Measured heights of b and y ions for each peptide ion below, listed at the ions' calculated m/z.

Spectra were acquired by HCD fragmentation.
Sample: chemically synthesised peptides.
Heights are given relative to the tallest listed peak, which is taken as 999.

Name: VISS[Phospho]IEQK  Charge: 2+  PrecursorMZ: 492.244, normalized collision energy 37
mz 147.113 height 999 annotation y1+, mz 213.160 height 230 annotation b2+, mz 275.171 height 470 annotation y2+, mz 404.214 height 270 annotation y3+, mz 517.298 height 180 annotation y4+
mz 771.328 height 150 annotation y6+

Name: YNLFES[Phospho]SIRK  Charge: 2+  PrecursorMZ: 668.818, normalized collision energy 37
mz 147.113 height 110 annotation y1+, mz 278.114 height 999 annotation b2+, mz 303.214 height 70 annotation y2+, mz 391.198 height 120 annotation b3+, mz 416.298 height 80 annotation y3+
mz 503.330 height 110 annotation y4+, mz 670.328 height 40 annotation y5+, mz 946.439 height 50 annotation y7+, mz 1059.523 height 40 annotation y8+, mz 1190.524 height 20 annotation b9+

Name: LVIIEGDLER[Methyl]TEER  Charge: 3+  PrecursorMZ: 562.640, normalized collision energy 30
mz 175.119 height 30 annotation y1+, mz 213.160 height 190 annotation b2+, mz 304.162 height 60 annotation y2+, mz 326.244 height 40 annotation b3+, mz 352.688 height 10 annotation y5++
mz 473.751 height 80 annotation y7++, mz 559.775 height 150 annotation y9++, mz 624.297 height 350 annotation y10++, mz 680.839 height 519 annotation y11++, mz 737.381 height 999 annotation y12++
mz 786.915 height 90 annotation y13++

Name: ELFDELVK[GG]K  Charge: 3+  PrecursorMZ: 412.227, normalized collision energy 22
mz 147.113 height 100 annotation y1+, mz 195.129 height 30 annotation y2++, mz 243.134 height 100 annotation b2+, mz 244.663 height 80 annotation y3++, mz 301.205 height 70 annotation y4++
mz 365.727 height 50 annotation y5++, mz 389.251 height 430 annotation y2+, mz 423.240 height 450 annotation y6++, mz 488.319 height 589 annotation y3+, mz 496.774 height 999 annotation y7++
mz 505.229 height 110 annotation b4+, mz 553.316 height 20 annotation y8++, mz 601.403 height 360 annotation y4+, mz 634.272 height 90 annotation b5+, mz 730.446 height 230 annotation y5+
mz 747.356 height 30 annotation b6+, mz 845.473 height 160 annotation y6+

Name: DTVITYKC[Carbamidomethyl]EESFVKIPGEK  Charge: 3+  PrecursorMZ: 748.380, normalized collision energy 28
mz 147.113 height 190 annotation y1+, mz 217.082 height 392 annotation b2+, mz 276.155 height 38 annotation y2+, mz 316.150 height 493 annotation b3+, mz 333.177 height 63 annotation y3+
mz 336.208 height 38 annotation y6++, mz 385.742 height 63 annotation y7++, mz 429.234 height 177 annotation b4+, mz 430.230 height 999 annotation y4+, mz 459.276 height 63 annotation y8++
mz 502.792 height 202 annotation y9++, mz 530.282 height 76 annotation b5+, mz 543.314 height 215 annotation y5+, mz 567.314 height 63 annotation y10++, mz 620.282 height 13 annotation b10++
mz 663.798 height 38 annotation b11++, mz 671.409 height 278 annotation y6+, mz 693.345 height 25 annotation b6+, mz 711.850 height 126 annotation y12++, mz 770.477 height 177 annotation y7+
mz 775.898 height 228 annotation y13++, mz 857.429 height 253 annotation y14++, mz 907.456 height 76 annotation b15++, mz 907.953 height 911 annotation y15++, mz 917.545 height 76 annotation y8+
mz 955.982 height 51 annotation b16++, mz 964.495 height 569 annotation y16++, mz 1004.578 height 76 annotation y9+, mz 1014.030 height 126 annotation y17++, mz 1110.514 height 25 annotation b9+
mz 1133.620 height 38 annotation y10+, mz 1239.556 height 25 annotation b10+, mz 1422.693 height 25 annotation y12+

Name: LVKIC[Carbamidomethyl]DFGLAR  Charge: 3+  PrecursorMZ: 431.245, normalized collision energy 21
mz 175.119 height 10 annotation y1+, mz 208.634 height 10 annotation y4++, mz 213.160 height 120 annotation b2+, mz 246.156 height 100 annotation y2+, mz 282.169 height 50 annotation y5++
mz 307.688 height 20 annotation b5++, mz 341.255 height 10 annotation b3+, mz 359.240 height 90 annotation y3+, mz 365.202 height 100 annotation b6++, mz 416.262 height 559 annotation y4+
mz 419.697 height 20 annotation y7++, mz 438.736 height 40 annotation b7++, mz 454.339 height 20 annotation b4+, mz 467.247 height 10 annotation b8++, mz 476.239 height 20 annotation y8++
mz 540.287 height 999 annotation y9++, mz 563.330 height 120 annotation y5+, mz 589.821 height 659 annotation y10++, mz 678.357 height 50 annotation y6+, mz 729.396 height 190 annotation b6+
mz 838.388 height 50 annotation y7+, mz 933.486 height 30 annotation b8+, mz 951.472 height 60 annotation y8+

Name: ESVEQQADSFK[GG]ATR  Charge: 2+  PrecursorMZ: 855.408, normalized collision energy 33
mz 175.119 height 130 annotation y1+, mz 217.082 height 120 annotation b2+, mz 276.167 height 110 annotation y2+, mz 316.150 height 90 annotation b3+, mz 347.204 height 290 annotation y3+
mz 445.193 height 110 annotation b4+, mz 589.342 height 200 annotation y4+, mz 701.310 height 30 annotation b6+, mz 736.410 height 130 annotation y5+, mz 823.442 height 609 annotation y6+
mz 938.469 height 669 annotation y7+, mz 1009.506 height 999 annotation y8+, mz 1137.565 height 659 annotation y9+, mz 1265.623 height 340 annotation y10+, mz 1394.666 height 260 annotation y11+

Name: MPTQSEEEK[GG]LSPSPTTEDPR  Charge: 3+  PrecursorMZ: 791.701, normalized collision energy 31
mz 175.119 height 40 annotation y1+, mz 229.101 height 20 annotation b2+, mz 272.172 height 999 annotation y2+, mz 309.148 height 20 annotation y5++, mz 330.148 height 30 annotation b3+
mz 408.198 height 40 annotation y7++, mz 458.207 height 30 annotation b4+, mz 500.241 height 50 annotation y9++, mz 543.757 height 20 annotation y10++, mz 545.239 height 50 annotation b5+
mz 587.756 height 20 annotation b9++, mz 617.289 height 20 annotation y5+, mz 674.281 height 40 annotation b6+, mz 687.814 height 30 annotation b11++, mz 718.337 height 20 annotation y6+
mz 803.324 height 40 annotation b7+, mz 815.389 height 180 annotation y7+, mz 902.421 height 50 annotation y8+, mz 929.430 height 10 annotation b16++, mz 932.367 height 80 annotation b8+
mz 958.448 height 10 annotation y16++, mz 999.474 height 350 annotation y9+, mz 1051.465 height 30 annotation b18++, mz 1086.506 height 140 annotation y10+, mz 1174.505 height 20 annotation b9+
mz 1199.590 height 30 annotation y11+, mz 1287.589 height 30 annotation b10+, mz 1374.621 height 30 annotation b11+

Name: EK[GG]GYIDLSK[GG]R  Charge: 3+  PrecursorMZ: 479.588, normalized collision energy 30
mz 175.119 height 110 annotation y1+, mz 252.648 height 30 annotation y3++, mz 309.190 height 100 annotation y4++, mz 366.704 height 30 annotation y5++, mz 372.188 height 80 annotation b2+
mz 410.695 height 10 annotation b6++, mz 417.257 height 180 annotation y2+, mz 423.246 height 30 annotation y6++, mz 429.209 height 20 annotation b3+, mz 504.289 height 999 annotation y3+
mz 592.273 height 130 annotation b4+, mz 617.373 height 410 annotation y4+, mz 705.357 height 50 annotation b5+, mz 732.400 height 599 annotation y5+, mz 820.384 height 140 annotation b6+
mz 845.484 height 40 annotation y6+

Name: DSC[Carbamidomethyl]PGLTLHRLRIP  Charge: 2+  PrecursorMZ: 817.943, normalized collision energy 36
mz 116.071 height 80 annotation y1+, mz 203.066 height 40 annotation b2+, mz 229.155 height 30 annotation y2+, mz 363.097 height 50 annotation b3+, mz 452.796 height 40 annotation y7++
mz 498.340 height 90 annotation y4+, mz 636.899 height 270 annotation y11++, mz 703.870 height 190 annotation b12++, mz 716.914 height 70 annotation y12++, mz 760.430 height 999 annotation y13++
mz 1005.632 height 30 annotation y8+, mz 1272.790 height 40 annotation y11+

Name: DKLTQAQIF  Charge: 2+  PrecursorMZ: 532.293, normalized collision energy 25
mz 166.086 height 989 annotation y1+, mz 244.129 height 100 annotation b2+, mz 279.170 height 539 annotation y2+, mz 293.663 height 20 annotation b5++, mz 329.182 height 110 annotation b6++
mz 357.213 height 80 annotation b3+, mz 393.211 height 400 annotation b7++, mz 407.229 height 60 annotation y3+, mz 449.753 height 140 annotation b8++, mz 458.261 height 140 annotation b4+
mz 478.266 height 60 annotation y4+, mz 586.320 height 170 annotation b5+, mz 606.325 height 40 annotation y5+, mz 657.357 height 170 annotation b6+, mz 707.372 height 20 annotation y6+
mz 785.415 height 999 annotation b7+, mz 820.456 height 20 annotation y7+, mz 898.499 height 579 annotation b8+

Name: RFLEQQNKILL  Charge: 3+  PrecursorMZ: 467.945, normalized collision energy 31
mz 132.102 height 739 annotation y1+, mz 245.186 height 190 annotation y2+, mz 304.177 height 250 annotation b2+, mz 337.685 height 50 annotation b5++, mz 417.261 height 639 annotation b3+
mz 458.735 height 50 annotation b7++, mz 486.365 height 50 annotation y4+, mz 522.783 height 90 annotation b8++, mz 546.303 height 889 annotation b4+, mz 579.325 height 999 annotation b9++
mz 600.408 height 80 annotation y5+, mz 635.867 height 150 annotation b10++, mz 674.362 height 400 annotation b5+, mz 802.421 height 390 annotation b6+, mz 916.464 height 400 annotation b7+
mz 1044.558 height 240 annotation b8+

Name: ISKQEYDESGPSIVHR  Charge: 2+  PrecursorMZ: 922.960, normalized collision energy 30
mz 175.119 height 579 annotation y1+, mz 201.123 height 60 annotation b2+, mz 312.178 height 589 annotation y2+, mz 329.218 height 260 annotation b3+, mz 411.246 height 679 annotation y3+
mz 457.277 height 589 annotation b4+, mz 524.330 height 100 annotation y4+, mz 586.320 height 340 annotation b5+, mz 611.362 height 30 annotation y5+, mz 630.304 height 20 annotation y11++
mz 694.826 height 20 annotation y12++, mz 708.415 height 390 annotation y6+, mz 749.383 height 170 annotation b6+, mz 758.855 height 180 annotation y13++, mz 765.437 height 579 annotation y7+
mz 822.902 height 999 annotation y14++, mz 852.469 height 739 annotation y8+, mz 864.410 height 250 annotation b7+, mz 866.418 height 699 annotation y15++, mz 981.511 height 669 annotation y9+
mz 993.452 height 90 annotation b8+, mz 1080.484 height 80 annotation b9+, mz 1096.538 height 679 annotation y10+, mz 1137.506 height 50 annotation b10+, mz 1234.559 height 10 annotation b11+
mz 1259.601 height 799 annotation y11+, mz 1321.591 height 30 annotation b12+, mz 1388.644 height 699 annotation y12+, mz 1434.675 height 70 annotation b13+, mz 1516.703 height 410 annotation y13+
mz 1533.743 height 70 annotation b14+, mz 1644.798 height 30 annotation y14+, mz 1670.802 height 110 annotation b15+